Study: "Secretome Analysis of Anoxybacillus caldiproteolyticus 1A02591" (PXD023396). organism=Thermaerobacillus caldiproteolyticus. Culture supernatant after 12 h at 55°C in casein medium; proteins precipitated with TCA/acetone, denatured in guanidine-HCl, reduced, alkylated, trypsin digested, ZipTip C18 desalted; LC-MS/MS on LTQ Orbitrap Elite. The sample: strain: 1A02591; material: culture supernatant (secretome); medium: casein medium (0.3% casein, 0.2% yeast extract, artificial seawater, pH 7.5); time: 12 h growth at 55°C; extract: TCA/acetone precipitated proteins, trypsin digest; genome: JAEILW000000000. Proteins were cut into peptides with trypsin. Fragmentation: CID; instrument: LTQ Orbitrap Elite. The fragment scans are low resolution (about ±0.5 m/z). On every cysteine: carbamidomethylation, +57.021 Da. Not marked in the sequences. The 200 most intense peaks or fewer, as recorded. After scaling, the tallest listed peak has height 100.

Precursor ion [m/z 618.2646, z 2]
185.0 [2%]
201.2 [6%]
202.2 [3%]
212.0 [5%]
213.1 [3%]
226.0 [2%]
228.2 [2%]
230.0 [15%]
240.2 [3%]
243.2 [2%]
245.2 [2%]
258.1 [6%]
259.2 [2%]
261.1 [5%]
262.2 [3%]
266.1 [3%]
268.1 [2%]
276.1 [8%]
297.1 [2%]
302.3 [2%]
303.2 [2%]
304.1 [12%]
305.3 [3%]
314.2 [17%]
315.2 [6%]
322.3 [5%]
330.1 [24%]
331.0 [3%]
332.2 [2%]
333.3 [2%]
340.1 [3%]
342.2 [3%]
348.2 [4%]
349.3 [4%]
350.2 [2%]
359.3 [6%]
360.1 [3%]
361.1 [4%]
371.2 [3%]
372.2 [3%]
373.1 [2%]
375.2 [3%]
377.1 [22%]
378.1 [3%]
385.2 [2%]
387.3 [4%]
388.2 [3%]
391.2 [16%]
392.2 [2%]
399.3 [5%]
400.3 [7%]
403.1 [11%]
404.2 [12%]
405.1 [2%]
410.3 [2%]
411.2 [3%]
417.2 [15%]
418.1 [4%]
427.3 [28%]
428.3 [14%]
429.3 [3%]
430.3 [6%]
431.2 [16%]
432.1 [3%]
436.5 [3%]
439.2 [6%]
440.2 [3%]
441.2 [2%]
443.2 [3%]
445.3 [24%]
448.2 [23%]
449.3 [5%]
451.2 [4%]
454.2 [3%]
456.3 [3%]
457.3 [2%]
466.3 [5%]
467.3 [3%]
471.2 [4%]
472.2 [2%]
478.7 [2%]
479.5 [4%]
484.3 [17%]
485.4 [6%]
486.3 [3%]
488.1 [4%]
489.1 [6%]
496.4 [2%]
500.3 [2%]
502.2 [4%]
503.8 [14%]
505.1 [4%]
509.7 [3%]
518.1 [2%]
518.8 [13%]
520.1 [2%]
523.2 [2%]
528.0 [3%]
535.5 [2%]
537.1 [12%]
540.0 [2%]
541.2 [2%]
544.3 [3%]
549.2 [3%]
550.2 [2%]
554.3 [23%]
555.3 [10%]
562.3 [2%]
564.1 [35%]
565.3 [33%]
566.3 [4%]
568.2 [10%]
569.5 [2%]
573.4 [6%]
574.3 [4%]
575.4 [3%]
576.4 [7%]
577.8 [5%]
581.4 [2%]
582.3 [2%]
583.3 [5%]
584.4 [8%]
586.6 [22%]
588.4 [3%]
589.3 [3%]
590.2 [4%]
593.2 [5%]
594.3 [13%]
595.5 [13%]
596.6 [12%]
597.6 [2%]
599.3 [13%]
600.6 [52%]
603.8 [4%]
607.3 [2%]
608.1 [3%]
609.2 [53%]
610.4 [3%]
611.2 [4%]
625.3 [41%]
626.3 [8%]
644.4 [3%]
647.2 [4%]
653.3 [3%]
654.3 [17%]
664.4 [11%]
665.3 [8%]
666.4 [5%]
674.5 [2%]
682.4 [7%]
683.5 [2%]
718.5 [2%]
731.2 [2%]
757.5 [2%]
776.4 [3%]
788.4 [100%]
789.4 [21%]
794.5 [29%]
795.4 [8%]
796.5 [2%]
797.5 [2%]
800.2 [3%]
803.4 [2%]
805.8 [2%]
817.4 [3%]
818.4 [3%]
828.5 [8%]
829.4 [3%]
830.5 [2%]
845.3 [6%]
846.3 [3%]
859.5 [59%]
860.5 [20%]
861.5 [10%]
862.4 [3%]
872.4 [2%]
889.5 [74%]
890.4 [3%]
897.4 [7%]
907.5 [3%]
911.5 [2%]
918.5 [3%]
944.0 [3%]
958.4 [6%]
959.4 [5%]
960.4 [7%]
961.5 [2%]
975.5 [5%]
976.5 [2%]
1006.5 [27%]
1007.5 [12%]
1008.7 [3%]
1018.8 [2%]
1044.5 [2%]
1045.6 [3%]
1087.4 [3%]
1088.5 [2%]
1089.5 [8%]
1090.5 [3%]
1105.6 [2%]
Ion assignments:
* 276.1 = y2 +EK
* 391.2 = y3 +D
* 554.3 = y4 +Y
* 625.3 = y5 +A
* 788.4 = y6 +Y
* 859.5 = y7 +A
* 1006.5 = y8 +F
* 503.8 = y8(2+)
* 230.0 = b2 +DN
* 377.1 = b3 +F
* 448.2 = b4 +A
* 682.4 = b6 +YA
* 845.3 = b7 +Y
* 960.4 = b8 +D
* 1089.5 = b9 +E
* 431.2 = b4-17
* 594.3 = b5-17
* 654.3 = a6
* 609.2 = precursor-18(2+)
* 378.1 = b3+i
* 392.2 = y3+i
* 432.1 = b4-17+i
* 449.3 = b4+i
* 555.3 = y4+i
* 626.3 = y5+i
* 683.5 = b6+i
* 789.4 = y6+i
* 846.3 = b7+i
* 860.5 = y7+i
* 961.5 = b8+i
* 1007.5 = y8+i
* 1090.5 = b9+i
Best candidate: DNFAYAYDEK
How sure: 99%
Modifications: none | Elemental formula: C56H74N12O20 | Calculated mass: 1234.5142 Da | Explained intensity: 36% | Backbone bonds with an ion: 8 of 9 | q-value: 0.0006 | Protein: Glycosidase (HNR31_001639, A0A7W0BYE4) | Protein's organism: Thermaerobacillus caldiproteolyticus | Precursor neutral mass: 1234.515 Da | Stretches of unproven order: D1-N2